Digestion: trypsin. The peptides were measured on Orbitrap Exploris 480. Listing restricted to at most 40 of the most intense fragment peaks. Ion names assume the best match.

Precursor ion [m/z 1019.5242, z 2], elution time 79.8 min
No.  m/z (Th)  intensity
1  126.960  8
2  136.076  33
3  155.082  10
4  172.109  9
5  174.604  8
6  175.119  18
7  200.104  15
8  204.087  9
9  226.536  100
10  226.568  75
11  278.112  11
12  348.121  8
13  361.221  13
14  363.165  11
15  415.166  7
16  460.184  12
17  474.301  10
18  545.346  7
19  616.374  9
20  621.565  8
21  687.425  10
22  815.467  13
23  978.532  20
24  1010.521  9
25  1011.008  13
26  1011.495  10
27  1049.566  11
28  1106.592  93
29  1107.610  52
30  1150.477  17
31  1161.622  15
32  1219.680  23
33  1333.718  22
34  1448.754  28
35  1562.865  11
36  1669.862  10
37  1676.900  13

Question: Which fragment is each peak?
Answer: 1106.59 is y11, 136.08 is imm Y, 1448.75 is y14, 1219.68 is y12, 1333.72 is y13, 978.53 is y9, 175.12 is y1, 200.10 is b2, 1011.01 is p-NH3^2, 361.22 is y3, 815.47 is y8, 460.18 is b4-NH3, 1049.57 is y10, 363.17 is b3, 278.11 is YN internal, 687.43 is y7, 474.30 is y4, 616.37 is y6, 1010.52 is p-H2O^2, 172.11 is a2, 545.35 is y5

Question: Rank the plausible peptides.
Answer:
1. QAYNLDNLGAYQAAALSVR [99%]